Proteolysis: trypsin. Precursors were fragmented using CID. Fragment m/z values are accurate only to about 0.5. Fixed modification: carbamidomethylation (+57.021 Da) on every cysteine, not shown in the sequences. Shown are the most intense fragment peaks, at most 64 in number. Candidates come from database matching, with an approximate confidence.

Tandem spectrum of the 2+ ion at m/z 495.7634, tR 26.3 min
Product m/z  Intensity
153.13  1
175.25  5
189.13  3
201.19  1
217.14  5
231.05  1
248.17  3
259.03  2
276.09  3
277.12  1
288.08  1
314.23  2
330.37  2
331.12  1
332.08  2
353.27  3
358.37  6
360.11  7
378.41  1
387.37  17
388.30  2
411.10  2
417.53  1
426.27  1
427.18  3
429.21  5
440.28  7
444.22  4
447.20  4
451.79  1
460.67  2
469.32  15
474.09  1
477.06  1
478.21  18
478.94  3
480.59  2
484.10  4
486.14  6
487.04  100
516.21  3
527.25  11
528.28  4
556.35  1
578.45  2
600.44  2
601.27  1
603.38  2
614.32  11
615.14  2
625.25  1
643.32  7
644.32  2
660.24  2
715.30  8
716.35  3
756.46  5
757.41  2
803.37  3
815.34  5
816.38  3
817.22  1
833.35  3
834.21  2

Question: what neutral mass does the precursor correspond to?
Taking the proton mass 1.00728 off the m/z and then multiplying by 2 gives 989.512 Da.

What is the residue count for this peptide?
Number of residues: 9.

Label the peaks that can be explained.
259.03: b2-NH3 | 276.09: b2 | 353.27: y3 | 360.11: b3-NH3 | 440.28: y4 | 447.20: b4-NH3 | 487.04: precursor-H2O 2+ | 527.25: y5 | 528.28: y5 isotope | 614.32: y6 | 615.14: y6 isotope | 715.30: y7 | 716.35: y7 isotope

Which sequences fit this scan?
QFTSSSSIK(+6) (near certain)